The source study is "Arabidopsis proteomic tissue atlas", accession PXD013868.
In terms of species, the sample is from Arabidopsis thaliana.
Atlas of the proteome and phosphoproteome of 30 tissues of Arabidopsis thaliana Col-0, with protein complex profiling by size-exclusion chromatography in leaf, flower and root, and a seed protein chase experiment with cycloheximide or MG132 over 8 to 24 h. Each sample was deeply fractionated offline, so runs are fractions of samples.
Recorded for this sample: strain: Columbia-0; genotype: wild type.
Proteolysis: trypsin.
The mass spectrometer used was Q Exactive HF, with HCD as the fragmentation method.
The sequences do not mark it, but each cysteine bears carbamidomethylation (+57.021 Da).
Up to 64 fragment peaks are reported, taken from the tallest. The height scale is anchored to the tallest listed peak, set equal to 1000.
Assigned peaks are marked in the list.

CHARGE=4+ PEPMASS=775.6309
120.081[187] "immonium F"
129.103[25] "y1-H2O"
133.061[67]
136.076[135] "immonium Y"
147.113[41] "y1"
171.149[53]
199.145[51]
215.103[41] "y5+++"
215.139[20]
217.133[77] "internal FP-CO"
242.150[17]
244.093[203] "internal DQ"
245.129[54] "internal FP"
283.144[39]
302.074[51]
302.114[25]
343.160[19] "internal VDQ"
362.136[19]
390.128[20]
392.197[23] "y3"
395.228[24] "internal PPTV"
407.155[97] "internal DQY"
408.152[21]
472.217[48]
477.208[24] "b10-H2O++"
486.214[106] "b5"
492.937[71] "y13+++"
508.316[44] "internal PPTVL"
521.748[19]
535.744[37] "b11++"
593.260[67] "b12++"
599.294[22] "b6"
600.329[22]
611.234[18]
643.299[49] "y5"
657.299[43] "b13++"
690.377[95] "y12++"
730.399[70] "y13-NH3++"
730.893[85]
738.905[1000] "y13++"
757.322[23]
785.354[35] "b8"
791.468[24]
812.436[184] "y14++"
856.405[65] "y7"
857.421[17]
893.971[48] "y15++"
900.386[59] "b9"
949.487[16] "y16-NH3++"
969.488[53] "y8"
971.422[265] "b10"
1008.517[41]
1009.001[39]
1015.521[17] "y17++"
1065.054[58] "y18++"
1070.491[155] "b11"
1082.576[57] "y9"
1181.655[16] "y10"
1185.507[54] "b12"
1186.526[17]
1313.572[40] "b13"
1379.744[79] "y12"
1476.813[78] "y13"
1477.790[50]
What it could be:
  GSFGHLGEDAVDQYFPPTVLINVNHNMK [99%]
PTMs: none
Molecular formula: C139H207N37O42S
Calculated monoisotopic mass: 3098.4920 Da
Precursor error: +0.8 ppm
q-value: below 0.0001
Observed mass: 3098.494 Da
Order not shown by the fragments: G1-H5, G7-E8, P17-T18, N22-V23, N24-H25, N26-M27